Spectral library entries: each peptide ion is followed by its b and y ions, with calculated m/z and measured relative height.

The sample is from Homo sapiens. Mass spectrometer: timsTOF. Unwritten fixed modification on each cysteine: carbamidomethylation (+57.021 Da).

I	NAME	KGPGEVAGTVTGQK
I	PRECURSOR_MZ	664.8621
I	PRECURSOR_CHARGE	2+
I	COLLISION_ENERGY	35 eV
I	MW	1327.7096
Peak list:
'433.241','76' = y4
'469.241','49' = b5
'568.309','9' = b6
'639.346','100' = b7
'761.415','57' = y8
'860.484','40' = y9
'896.484','52' = b10
'989.526','29' = y10
'1054.553','9' = b12

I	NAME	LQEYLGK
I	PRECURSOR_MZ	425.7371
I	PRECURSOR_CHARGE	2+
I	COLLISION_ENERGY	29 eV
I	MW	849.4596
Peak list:
'317.218','46' = y3
'371.193','31' = b3
'480.282','97' = y4
'609.324','100' = y5
'737.383','82' = y6

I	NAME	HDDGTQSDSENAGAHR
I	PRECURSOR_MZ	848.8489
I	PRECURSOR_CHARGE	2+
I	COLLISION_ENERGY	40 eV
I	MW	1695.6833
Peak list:
'368.120','100' = b3
'440.236','24' = y4
'511.274','81' = y5
'526.189','52' = b5
'654.248','72' = b6
'841.391','12' = y8
'1329.578','55' = y13
'1444.605','11' = y14

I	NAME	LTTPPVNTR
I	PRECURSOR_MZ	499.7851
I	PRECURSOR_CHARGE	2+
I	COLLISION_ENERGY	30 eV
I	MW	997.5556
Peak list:
'390.210','7' = y3
'413.239','31' = b4
'489.278','24' = y4
'586.331','70' = y5
'683.383','100' = y6
'723.404','18' = b7
'784.431','12' = y7
'885.479','16' = y8

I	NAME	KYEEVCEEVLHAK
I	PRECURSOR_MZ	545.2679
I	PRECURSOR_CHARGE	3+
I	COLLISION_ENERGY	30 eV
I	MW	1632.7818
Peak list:
'355.209','100' = y3
'421.208','47' = b3
'468.293','38' = y4
'493.242','71' = y8++
'550.251','64' = b4
'567.361','55' = y5
'649.319','22' = b5
'696.404','72' = y6
'744.345','61' = b12++
'753.351','74' = y12++
'809.350','34' = b6
'825.446','57' = y7
'938.392','33' = b7
'985.477','41' = y8
'1084.546','35' = y9
'1213.588','23' = y10
'1342.631','30' = y11

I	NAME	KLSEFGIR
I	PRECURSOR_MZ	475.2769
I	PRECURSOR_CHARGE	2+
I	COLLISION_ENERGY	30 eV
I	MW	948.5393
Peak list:
'345.224','19' = y3
'458.261','10' = b4
'492.293','40' = y4
'621.336','26' = y5
'662.351','14' = b6
'708.367','77' = y6
'821.452','100' = y7

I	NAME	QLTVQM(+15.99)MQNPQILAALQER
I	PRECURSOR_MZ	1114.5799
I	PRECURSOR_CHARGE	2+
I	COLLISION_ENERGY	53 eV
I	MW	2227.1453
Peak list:
'432.220','36' = y3
'442.266','40' = b4
'545.304','31' = y4
'616.341','73' = y5
'687.378','100' = y6
'717.360','34' = b6
'800.462','22' = y7
'848.400','32' = b7
'913.547','52' = y8
'976.459','15' = b8
'1041.605','34' = y9
'1090.502','52' = b9
'1138.658','20' = y10
'1252.701','49' = y11
'1380.759','36' = y12

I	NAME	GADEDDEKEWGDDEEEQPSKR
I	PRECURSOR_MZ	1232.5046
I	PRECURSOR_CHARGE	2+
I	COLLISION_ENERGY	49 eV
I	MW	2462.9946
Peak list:
'487.299','70' = y4
'615.357','81' = y5
'873.442','100' = y7
'1002.485','73' = y8
'1232.470','79' = b11
'1232.539','77' = y10
'1289.560','29' = y11
'1462.524','43' = b13

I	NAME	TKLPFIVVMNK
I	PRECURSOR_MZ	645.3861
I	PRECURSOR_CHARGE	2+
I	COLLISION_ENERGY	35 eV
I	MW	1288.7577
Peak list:
'261.156','55' = y2
'343.234','83' = b3
'491.265','43' = y4
'590.333','51' = y5
'850.486','47' = y7
'898.576','31' = b8
'947.538','53' = y8
'1029.617','100' = b9
'1060.622','42' = y9